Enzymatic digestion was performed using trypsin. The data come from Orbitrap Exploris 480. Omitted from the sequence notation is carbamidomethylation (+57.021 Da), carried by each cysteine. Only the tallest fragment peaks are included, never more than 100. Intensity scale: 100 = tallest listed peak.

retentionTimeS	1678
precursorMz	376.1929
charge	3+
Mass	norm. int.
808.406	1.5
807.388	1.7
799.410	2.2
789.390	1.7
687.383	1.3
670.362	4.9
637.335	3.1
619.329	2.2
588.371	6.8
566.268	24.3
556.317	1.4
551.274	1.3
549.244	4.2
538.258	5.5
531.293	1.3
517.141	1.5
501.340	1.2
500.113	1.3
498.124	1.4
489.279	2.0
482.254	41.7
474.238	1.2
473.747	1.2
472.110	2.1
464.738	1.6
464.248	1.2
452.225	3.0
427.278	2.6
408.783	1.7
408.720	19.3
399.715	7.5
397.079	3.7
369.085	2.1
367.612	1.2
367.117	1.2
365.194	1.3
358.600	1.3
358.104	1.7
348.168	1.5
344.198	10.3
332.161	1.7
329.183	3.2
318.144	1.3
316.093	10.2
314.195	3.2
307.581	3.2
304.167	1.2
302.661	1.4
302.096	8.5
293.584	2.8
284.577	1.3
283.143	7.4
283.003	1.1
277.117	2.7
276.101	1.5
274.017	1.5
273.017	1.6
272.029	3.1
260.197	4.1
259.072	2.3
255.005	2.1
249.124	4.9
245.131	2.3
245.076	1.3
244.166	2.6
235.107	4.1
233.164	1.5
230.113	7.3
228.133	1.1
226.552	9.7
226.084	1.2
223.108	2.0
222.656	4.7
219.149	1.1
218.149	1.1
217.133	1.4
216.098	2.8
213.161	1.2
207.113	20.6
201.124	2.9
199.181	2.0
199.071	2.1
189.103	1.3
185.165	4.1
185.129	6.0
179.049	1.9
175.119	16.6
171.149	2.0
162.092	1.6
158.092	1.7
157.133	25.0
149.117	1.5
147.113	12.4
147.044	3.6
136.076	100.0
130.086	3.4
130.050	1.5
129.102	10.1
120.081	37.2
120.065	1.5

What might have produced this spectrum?
* YFENEIRR - 99%

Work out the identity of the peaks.
120.081 -> F immonium, 136.076 -> Y immonium, 158.092 -> y1-NH3+, 175.119 -> y1+, 222.656 -> y3++, 249.124 -> int FE-CO, 277.117 -> int FE, 283.143 -> a2+, 314.195 -> y2-NH3+, 344.198 -> y5++, 399.715 -> y6-H2O++, 408.720 -> y6++, 427.278 -> y3-NH3+, 482.254 -> y7++, 556.317 -> y4-NH3+, 670.362 -> y5-NH3+, 687.383 -> y5+, 799.410 -> y6-NH3+

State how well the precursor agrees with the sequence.
+0.1 ppm, based on a calculated m/z of 376.1928.

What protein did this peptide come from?
Flavoprotein (Ferpe_0664, H9UB99), residues 186 to 193.

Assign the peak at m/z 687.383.
Assignment for m/z 687.383: y5+, i.e. the last 5 residues (NEIRR), charge 1+.